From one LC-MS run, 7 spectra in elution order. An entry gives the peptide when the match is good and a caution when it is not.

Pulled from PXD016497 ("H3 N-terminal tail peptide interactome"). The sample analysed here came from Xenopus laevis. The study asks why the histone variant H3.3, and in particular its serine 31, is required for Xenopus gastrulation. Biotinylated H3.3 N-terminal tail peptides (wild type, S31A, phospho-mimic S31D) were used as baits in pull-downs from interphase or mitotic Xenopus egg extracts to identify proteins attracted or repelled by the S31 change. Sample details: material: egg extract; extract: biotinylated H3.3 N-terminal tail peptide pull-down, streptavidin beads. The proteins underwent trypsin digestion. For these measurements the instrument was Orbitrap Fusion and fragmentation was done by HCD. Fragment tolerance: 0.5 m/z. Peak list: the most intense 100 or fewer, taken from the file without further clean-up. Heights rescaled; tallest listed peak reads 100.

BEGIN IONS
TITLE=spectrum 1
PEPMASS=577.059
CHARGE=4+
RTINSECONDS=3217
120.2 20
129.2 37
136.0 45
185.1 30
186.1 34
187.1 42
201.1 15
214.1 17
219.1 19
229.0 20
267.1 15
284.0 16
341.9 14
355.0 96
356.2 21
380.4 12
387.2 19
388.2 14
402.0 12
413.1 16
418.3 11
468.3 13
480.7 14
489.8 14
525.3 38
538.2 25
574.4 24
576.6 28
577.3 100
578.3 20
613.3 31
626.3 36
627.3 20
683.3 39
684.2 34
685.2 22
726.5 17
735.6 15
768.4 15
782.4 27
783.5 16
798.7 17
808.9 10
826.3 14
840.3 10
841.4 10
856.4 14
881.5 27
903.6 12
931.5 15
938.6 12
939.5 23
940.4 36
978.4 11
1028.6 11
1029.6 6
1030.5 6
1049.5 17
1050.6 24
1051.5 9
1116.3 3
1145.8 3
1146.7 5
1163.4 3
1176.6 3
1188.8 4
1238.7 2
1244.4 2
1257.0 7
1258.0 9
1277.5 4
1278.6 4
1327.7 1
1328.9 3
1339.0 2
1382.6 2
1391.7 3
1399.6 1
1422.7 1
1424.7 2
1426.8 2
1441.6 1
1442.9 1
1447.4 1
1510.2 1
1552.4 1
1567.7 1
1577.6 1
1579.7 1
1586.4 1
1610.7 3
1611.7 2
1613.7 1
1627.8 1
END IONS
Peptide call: RVVISAPSAD(-h2o)APMFVVGVNHEK (confidence 0.50); RVVISAPS(-h2o)ADAPMFVVGVNHEK (confidence 0.30); RVVIS(-h2o)APSADAPMFVVGVNHEK (confidence 0.05); something unlisted (confidence 0.15)
Too few site-determining ions to place the modification firmly.
Interpreted peaks for the leading candidate:
- F immonium, 120.2
- b3, 355.0
- b3 isotope, 356.2
- y3, 413.1
- b4, 468.3
- b10++, 489.8
- b11++, 525.3
- b5-NH3, 538.2
- y18+++, 613.3
- y5, 626.3
- y5 isotope, 627.3
- y6, 683.3
- y7, 782.4
- y7 isotope, 783.5
- y16++ or b17++, 840.3
- y8 or b9, 881.5
- b10, 978.4
- y9, 1028.6
- y9 isotope, 1029.6
- b11, 1049.5
- b12, 1146.7
- b13, 1277.5
- y12, 1327.7

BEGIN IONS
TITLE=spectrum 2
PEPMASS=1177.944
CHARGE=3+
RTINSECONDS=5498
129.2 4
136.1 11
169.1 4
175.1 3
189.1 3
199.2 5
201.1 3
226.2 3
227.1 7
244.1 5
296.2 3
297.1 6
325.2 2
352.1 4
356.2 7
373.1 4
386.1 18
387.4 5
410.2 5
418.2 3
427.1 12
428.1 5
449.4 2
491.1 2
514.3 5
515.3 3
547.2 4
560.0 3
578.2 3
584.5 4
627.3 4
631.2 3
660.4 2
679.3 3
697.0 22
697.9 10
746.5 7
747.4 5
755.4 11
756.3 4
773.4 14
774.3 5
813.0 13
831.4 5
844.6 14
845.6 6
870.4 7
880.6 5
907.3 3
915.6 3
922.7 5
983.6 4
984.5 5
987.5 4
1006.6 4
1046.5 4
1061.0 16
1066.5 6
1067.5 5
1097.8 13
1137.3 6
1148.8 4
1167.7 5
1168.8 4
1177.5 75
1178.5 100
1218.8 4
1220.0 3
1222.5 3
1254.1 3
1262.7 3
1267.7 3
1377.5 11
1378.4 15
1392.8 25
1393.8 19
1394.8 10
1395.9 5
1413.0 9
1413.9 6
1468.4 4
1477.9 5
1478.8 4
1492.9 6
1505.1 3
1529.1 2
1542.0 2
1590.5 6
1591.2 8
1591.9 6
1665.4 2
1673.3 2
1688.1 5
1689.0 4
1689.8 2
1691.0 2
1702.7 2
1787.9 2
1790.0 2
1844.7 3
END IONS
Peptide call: MGYPEEAPYDAIHVGAAAPVVPQALIDQLKPGGR via the M+1 peak (confidence 0.98)
PTMs: none | Calculated monoisotopic mass: 3529.8028 Da
Interpreted peaks:
- Y immonium, 136.1
- y1, 175.1
- b2, 189.1
- b3, 352.1
- y4, 386.1
- y5, 514.3
- b5, 578.2
- y11++, 584.5
- y6, 627.3
- a6, 679.3
- y13++, 697.0
- y14++, 746.5
- y7, 755.4
- y7 isotope, 756.3
- y16++, 844.6
- y8, 870.4
- y18++, 915.6
- b18++, 922.7
- y9, 983.6
- b21-H2O++ or y31+++, 1061.0
- y22++, 1097.8
- y11, 1167.7
- y11 isotope, 1168.8
- y27++, 1377.5
- y13, 1392.8
- y13 isotope, 1393.8
- y28++, 1413.0
- y30++, 1542.0
- y31++, 1590.5

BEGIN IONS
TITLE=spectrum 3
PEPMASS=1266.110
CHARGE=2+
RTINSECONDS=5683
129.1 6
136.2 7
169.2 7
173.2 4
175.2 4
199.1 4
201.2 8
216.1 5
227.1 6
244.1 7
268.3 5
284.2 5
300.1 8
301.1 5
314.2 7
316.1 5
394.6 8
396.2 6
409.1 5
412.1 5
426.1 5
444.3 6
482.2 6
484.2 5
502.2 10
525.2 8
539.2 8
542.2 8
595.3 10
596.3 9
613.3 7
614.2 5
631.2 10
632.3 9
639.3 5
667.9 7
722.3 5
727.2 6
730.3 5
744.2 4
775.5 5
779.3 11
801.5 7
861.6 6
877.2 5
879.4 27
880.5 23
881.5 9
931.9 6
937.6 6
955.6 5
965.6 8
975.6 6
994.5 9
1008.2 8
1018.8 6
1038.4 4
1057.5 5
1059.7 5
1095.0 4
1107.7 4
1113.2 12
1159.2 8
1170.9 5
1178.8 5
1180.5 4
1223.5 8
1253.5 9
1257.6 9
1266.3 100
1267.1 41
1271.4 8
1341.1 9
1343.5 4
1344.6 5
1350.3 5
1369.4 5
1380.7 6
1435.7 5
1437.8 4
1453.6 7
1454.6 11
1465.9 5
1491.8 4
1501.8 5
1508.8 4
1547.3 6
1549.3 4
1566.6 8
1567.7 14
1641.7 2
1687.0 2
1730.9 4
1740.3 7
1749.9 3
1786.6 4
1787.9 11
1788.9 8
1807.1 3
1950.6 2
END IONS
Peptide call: ESTLEAIGYICQDIDPEQLQHK via the M+1 peak (confidence 0.65); ESTLEAIGYICQ(deam)DIDPEQLQHK (confidence 0.30)
A deamidated peptide is hard to tell from a heavier isotope of the unmodified one.
Interpreted peaks for the leading candidate:
- y1-H2O, 129.1
- Y immonium, 136.2
- b2-H2O, 199.1
- y2, 284.2
- b3-H2O, 300.1
- y3, 412.1
- y4, 525.2
- b5-H2O, 542.2
- b6-H2O, 613.3
- b6, 631.2
- b7, 744.2
- b8, 801.5
- y7, 879.4
- y8, 994.5
- b10-H2O, 1059.7
- y9, 1107.7
- b11, 1180.5
- precursor-NH3++, 1257.6
- y12-H2O, 1435.7
- y12, 1453.6
- y13, 1566.6
- b16-H2O, 1730.9
- y15, 1786.6

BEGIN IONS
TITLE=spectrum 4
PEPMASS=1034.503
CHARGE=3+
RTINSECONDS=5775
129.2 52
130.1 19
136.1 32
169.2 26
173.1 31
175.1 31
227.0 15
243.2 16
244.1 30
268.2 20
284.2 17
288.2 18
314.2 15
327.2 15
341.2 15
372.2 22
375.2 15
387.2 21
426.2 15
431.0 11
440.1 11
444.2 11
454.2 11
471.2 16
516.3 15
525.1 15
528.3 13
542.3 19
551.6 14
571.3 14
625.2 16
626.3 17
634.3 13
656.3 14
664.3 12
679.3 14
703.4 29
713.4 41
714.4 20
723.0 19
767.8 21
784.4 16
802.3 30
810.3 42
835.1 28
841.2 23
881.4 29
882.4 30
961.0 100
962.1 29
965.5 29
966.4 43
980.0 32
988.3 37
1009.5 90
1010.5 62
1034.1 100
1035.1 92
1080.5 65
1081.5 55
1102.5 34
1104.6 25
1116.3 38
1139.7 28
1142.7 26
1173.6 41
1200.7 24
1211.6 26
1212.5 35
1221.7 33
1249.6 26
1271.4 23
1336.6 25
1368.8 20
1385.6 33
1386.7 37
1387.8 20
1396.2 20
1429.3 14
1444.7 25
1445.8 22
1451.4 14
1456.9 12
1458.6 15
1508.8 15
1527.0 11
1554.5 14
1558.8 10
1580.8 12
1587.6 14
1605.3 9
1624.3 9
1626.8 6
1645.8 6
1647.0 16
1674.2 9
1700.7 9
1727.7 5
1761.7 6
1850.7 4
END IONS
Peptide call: ESQFGYVHGVSGPVVTASSMAGAAMYELVR via the M+1 peak (confidence 0.90)
PTMs: none | Calculated monoisotopic mass: 3099.4794 Da
Interpreted peaks:
- Y immonium, 136.1
- y1, 175.1
- b3-H2O, 327.2
- y3, 387.2
- y4, 516.3
- y5, 679.3
- b14++, 723.0
- y6, 810.3
- y7, 881.4
- b9-NH3, 988.3
- y9, 1009.5
- y9 isotope, 1010.5
- y10, 1080.5
- y10 isotope, 1081.5
- b10, 1104.6
- y11, 1211.6
- y13, 1385.6
- b14, 1444.7
- b14 isotope, 1445.8
- b16-H2O, 1626.8

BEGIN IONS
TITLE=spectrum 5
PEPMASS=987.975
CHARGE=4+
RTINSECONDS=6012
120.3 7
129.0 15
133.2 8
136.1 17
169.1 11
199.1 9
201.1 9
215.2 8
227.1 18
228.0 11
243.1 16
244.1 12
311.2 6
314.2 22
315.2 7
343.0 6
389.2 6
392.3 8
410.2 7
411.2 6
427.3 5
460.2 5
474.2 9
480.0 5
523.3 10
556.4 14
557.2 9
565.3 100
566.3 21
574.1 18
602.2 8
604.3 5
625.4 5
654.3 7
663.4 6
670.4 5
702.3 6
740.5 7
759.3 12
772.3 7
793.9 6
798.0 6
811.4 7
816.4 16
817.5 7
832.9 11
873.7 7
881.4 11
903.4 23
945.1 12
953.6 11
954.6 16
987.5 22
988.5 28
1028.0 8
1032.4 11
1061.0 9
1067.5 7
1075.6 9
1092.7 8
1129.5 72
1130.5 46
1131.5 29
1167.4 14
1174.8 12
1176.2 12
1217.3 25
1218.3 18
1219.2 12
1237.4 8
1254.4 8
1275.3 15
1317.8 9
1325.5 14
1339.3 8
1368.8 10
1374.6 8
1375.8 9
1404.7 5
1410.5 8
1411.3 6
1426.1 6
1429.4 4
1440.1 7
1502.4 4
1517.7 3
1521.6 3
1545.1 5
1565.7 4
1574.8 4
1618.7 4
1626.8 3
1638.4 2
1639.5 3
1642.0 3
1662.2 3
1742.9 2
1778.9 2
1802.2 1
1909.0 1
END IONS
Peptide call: ENPSLLQQISQHQEQFIQMLNDPVPESGGQGGGGGGGR via the M+2 peak (confidence 0.70); ENPSLLQQISQHQ(deam)EQFIQMLNDPVPESGGQGGGGGGGR via the M+1 peak (confidence 0.05); something unlisted (confidence 0.25)
A deamidated peptide is hard to tell from a heavier isotope of the unmodified one.
Interpreted peaks for the leading candidate:
- b2-NH3, 227.1
- b4-H2O, 410.2
- y6, 460.2
- b5-H2O, 523.3
- y14++, 565.3
- y8, 574.1
- b6, 654.3
- y16++, 663.4
- y9, 702.3
- y10, 759.3
- y11, 816.4
- y11 isotope, 817.5
- b15++, 881.4
- y12, 903.4
- b16++, 954.6
- y13, 1032.4
- y14, 1129.5
- y14 isotope, 1130.5
- b21++, 1254.4
- y16, 1325.5
- b12, 1375.8
- y32-H2O++, 1638.4

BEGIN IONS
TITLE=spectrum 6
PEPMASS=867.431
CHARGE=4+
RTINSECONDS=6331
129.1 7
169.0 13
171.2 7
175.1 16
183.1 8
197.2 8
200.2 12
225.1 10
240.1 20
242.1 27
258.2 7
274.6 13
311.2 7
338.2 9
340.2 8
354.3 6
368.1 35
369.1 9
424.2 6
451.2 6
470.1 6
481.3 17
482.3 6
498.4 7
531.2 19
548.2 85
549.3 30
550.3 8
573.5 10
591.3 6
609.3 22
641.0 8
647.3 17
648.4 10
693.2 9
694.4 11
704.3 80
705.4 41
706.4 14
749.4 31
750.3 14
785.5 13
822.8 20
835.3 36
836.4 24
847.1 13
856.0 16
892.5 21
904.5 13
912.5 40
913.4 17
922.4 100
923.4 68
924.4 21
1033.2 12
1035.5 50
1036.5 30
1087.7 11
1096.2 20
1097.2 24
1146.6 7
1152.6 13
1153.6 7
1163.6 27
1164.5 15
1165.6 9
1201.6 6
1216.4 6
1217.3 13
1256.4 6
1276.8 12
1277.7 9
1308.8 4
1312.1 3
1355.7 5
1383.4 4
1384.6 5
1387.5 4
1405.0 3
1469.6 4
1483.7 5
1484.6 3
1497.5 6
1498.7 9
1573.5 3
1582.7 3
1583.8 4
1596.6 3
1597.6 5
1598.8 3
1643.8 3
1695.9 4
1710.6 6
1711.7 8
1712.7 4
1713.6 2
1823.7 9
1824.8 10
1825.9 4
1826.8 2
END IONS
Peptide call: LQVEHPCT(-h2o)EM(ox)ICDVNLPAAQLQISMGVPLYR (confidence 0.30); LQVEHPCTEM(ox)ICD(-h2o)VNLPAAQLQISMGVPLYR (confidence 0.30); LQVEHPCTE(-h2o)M(ox)ICDVNLPAAQLQISMGVPLYR (confidence 0.20); something unlisted (confidence 0.20)
Too few site-determining ions to place the modification firmly.
Interpreted peaks for the leading candidate:
- y1, 175.1
- b2-NH3, 225.1
- b2, 242.1
- y4++, 274.6
- y2, 338.2
- y3, 451.2
- b4, 470.1
- y4-NH3, 531.2
- y4, 548.2
- y4 isotope, 549.3
- y5, 647.3
- y6 or b6, 704.3
- b13++, 749.4
- y15++, 822.8
- y7, 835.3
- y7 isotope, 836.4
- b15++, 856.0
- b16++, 912.5
- y8, 922.4
- y8 isotope, 923.4
- y9, 1035.5
- y9 isotope, 1036.5
- b20++, 1096.2
- y10-NH3, 1146.6
- b21++, 1152.6
- y10, 1163.6
- y10 isotope, 1164.5
- y11, 1276.8
- y11 isotope, 1277.7
- a13, 1469.6
- b13, 1497.5
- b14, 1596.6
- y15, 1643.8
- b15, 1710.6
- b15 isotope, 1711.7
- b16, 1823.7
- b16 isotope, 1824.8

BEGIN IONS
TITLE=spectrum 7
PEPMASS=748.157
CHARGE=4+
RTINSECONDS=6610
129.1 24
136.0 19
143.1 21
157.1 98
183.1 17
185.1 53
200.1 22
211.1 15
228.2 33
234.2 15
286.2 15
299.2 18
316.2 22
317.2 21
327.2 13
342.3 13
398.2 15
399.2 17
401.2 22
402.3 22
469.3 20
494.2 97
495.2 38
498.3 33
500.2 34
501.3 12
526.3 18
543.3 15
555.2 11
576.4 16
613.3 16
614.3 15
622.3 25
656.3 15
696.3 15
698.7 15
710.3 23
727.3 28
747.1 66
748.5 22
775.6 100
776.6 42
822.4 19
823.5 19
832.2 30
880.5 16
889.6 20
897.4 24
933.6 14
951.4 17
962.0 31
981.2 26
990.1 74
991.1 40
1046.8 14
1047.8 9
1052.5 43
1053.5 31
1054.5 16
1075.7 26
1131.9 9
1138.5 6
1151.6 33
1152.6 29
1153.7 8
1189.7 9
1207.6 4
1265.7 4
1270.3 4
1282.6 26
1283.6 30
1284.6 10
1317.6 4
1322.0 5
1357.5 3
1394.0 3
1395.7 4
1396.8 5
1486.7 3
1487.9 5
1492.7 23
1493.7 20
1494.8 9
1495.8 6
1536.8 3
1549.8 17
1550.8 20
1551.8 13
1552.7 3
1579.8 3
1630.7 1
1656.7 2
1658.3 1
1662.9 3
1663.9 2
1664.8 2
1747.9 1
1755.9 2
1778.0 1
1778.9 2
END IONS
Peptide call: AITDVINIGIGGSDLGPLMVTESLKPYSK via the M+1 peak (confidence 0.99)
PTMs: none | Calculated monoisotopic mass: 2987.5889 Da
Interpreted peaks:
- y1-H2O, 129.1
- Y immonium, 136.0
- a2, 157.1
- b2, 185.1
- y2, 234.2
- b3, 286.2
- b4, 401.2
- y4, 494.2
- y4 isotope, 495.2
- b5, 500.2
- b5 isotope, 501.3
- y15+++, 555.2
- y10++, 576.4
- b6, 613.3
- y5, 622.3
- b7-NH3, 710.3
- b7, 727.3
- y14++, 775.6
- y7, 822.4
- y15++, 832.2
- y16-H2O++ or b9-NH3, 880.5
- y16++, 889.6
- b9, 897.4
- y8, 951.4
- y18++, 962.0
- y19++, 990.1
- y20++, 1046.8
- y9, 1052.5
- y9 isotope, 1053.5
- y22++, 1131.9
- y10, 1151.6
- y10 isotope, 1152.6
- y11-NH3, 1265.7
- y11, 1282.6
- y12, 1395.7
- y12 isotope, 1396.8
- y13, 1492.7
- y13 isotope, 1493.7
- y14, 1549.8
- y14 isotope, 1550.8
- y15, 1662.9
- y15 isotope, 1663.9
- y16, 1778.0
- y16 isotope, 1778.9